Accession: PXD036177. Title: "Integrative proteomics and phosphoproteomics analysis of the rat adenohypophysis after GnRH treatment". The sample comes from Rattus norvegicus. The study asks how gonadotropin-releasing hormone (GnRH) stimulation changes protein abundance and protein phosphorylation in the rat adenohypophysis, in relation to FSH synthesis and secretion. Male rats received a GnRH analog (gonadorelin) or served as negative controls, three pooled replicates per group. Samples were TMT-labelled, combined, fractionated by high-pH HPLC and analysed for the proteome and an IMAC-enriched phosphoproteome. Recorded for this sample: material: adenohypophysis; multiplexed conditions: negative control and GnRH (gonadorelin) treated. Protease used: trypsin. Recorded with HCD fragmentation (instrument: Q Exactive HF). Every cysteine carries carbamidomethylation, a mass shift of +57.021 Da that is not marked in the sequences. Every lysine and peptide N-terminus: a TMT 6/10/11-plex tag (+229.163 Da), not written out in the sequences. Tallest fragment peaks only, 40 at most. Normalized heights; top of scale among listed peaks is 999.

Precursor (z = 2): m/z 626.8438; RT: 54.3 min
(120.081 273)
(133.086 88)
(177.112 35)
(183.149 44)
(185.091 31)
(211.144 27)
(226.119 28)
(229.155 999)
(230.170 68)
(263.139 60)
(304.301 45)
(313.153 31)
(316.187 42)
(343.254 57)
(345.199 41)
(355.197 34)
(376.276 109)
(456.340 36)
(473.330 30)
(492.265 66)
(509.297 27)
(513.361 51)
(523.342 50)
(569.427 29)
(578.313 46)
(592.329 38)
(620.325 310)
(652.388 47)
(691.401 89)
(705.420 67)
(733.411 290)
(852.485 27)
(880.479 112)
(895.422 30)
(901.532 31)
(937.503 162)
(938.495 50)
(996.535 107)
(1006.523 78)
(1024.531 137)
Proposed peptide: DFQLFGSPL
Assignment confidence: 99%
Mods: only the fixed ones
Formula: C57[13C]4H90N11[15N]O16
Theoretical neutral mass: 1251.6702 Da
Share of listed intensity explained: 74%
Bonds covered: 7 of 8
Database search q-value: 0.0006
Neutral mass: 1251.673 Da
Marked peaks: imm F 120.081, internal SP 185.091, y2-H2O 211.144, y2 229.155, whole tag 230.170, y3 316.187, b1 345.199, y4-H2O 355.197, b2 492.265, a3 592.329, b3 620.325, a4 705.420, b4 733.411, a5 852.485, b5 880.479, b6 937.503, a7 996.535, b7-H2O 1006.523, b7 1024.531